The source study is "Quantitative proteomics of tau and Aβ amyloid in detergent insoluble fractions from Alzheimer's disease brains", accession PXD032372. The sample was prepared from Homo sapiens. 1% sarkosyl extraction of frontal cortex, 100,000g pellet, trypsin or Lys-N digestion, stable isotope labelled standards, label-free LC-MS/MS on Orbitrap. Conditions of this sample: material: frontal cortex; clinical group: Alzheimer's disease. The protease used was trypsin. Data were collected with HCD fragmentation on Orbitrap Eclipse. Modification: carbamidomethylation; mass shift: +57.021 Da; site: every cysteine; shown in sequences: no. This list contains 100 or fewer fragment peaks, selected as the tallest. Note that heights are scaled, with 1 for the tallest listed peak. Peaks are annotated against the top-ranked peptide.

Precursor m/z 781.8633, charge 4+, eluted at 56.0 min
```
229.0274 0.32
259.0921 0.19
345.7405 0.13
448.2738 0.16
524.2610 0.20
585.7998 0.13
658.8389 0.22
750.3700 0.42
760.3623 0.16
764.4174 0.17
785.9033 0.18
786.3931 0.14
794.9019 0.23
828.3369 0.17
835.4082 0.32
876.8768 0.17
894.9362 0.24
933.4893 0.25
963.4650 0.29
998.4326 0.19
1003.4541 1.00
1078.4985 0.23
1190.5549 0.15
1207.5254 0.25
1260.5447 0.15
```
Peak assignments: 259.0921 -> internal-EE | 448.2738 -> y4 | 585.7998 -> b11-H2O++ | 658.8389 -> b12++ | 750.3700 -> b15-H2O++ | 785.9033 -> b16-H2O++ | 786.3931 -> b16-NH3++ | 794.9019 -> b16++ | 835.4082 -> y7 | 894.9362 -> b18++ | 933.4893 -> b8 | 963.4650 -> y9 | 1078.4985 -> y10 | 1207.5254 -> y11
Likeliest peptide: IHTLLHSMPSAQGGSAAEEEDGAEEESTLK
Confidence in the match: fairly high
Molecular formula: C129H206N36O52S
Error: -2.0 ppm
Matched intensity: 54%
Bond coverage: 9 of 29
Source protein: E3 ubiquitin-protein ligase HECW1 (HECW1, Q76N89)
Position in protein: 563-592
Taxon: Homo sapiens